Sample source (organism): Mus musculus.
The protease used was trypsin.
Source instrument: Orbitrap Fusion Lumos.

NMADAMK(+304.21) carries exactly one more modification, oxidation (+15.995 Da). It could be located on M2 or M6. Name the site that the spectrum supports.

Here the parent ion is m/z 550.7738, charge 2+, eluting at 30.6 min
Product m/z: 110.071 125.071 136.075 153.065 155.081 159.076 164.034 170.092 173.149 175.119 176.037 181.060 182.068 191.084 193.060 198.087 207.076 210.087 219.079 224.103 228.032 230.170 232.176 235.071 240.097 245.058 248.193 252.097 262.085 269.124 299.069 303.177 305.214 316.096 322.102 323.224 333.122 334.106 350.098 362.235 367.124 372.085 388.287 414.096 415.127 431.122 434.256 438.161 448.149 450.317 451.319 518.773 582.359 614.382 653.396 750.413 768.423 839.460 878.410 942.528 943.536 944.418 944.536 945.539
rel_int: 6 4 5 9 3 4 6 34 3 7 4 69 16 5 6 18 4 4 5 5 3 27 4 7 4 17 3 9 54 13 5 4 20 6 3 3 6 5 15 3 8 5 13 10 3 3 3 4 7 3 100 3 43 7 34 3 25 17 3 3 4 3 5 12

M2 is the modified position, so the peptide reads NM(+15.99)ADAMK(+304.21). M2 fits b2 at 262.085, y2 at 582.359 and y3 at 653.396; the alternative, M6, fails to.

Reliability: 99%
Fragment assignments: 191.084 = int M(+15.99)A-28 | 198.087 = b2-64 | 219.079 = int M(+15.99)A | 245.058 = b2-17 | 262.085 = b2 | 269.124 = b3-64 | 305.214 = intact tag | 316.096 = b3-17 | 333.122 = b3 | 334.106 = int M(+15.99)AD | 431.122 = b4-17 | 448.149 = b4 | 451.319 = y1 | 518.773 = precursor-64(2+) | 582.359 = y2 | 653.396 = y3 | 750.413 = y4-18 | 768.423 = y4 | 839.460 = y5